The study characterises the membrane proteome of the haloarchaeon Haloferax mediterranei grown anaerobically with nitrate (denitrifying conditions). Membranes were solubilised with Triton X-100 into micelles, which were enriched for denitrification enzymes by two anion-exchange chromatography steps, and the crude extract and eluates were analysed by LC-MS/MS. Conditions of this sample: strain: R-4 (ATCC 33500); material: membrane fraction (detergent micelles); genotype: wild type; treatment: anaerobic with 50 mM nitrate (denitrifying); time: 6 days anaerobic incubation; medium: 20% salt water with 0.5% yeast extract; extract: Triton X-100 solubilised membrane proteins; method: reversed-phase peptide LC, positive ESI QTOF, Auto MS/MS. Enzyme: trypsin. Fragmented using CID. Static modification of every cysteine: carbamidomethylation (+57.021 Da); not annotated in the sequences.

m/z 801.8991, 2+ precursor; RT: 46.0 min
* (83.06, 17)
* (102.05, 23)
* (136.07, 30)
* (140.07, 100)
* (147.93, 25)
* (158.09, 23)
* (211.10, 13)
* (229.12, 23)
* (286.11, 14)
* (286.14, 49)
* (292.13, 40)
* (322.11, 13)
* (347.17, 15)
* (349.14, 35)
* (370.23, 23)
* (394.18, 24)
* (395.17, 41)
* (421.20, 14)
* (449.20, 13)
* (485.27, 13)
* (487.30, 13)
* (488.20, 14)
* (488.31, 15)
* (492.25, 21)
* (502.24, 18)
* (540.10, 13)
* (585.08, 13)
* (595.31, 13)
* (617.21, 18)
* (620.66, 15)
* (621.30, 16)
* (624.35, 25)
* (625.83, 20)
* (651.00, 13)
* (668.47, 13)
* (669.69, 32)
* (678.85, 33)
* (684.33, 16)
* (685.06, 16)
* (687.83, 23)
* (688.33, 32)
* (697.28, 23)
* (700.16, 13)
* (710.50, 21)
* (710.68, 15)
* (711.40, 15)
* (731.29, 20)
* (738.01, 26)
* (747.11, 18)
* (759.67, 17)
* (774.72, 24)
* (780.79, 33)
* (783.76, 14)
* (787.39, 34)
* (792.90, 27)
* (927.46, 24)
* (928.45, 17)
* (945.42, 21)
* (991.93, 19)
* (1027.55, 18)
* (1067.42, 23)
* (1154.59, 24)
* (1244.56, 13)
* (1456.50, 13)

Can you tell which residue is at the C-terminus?
Arginine, symbol R.

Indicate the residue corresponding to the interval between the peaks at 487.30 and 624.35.
Peak-to-peak difference 137.05; matches histidine (H), residue mass 137.06.

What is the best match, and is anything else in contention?
[Acetyl]-SVGYQVTSDHQLAR
Conf.: 99%
Also possible: none close

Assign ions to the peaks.
136.07 -> immonium Y, 158.09 -> y1-NH3, 211.10 -> b2-H2O, 229.12 -> b2, 286.14 -> b3, 449.20 -> b4, 487.30 -> y4, 624.35 -> y5, 678.85 -> y12-H2O^2+, 687.83 -> y12^2+, 688.33 -> y12^2+ M+1, 792.90 -> precursor-H2O^2+, 927.46 -> y8, 1154.59 -> y10, 1244.56 -> b11

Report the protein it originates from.
Ferritin-like domain-containing protein (HFX_0830, I3R2U2), residues 2 to 15.

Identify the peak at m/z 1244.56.
The peak at m/z 1244.56 comes from b11, that is, the first 11 residues (SVGYQVTSDHQ), charge 1+.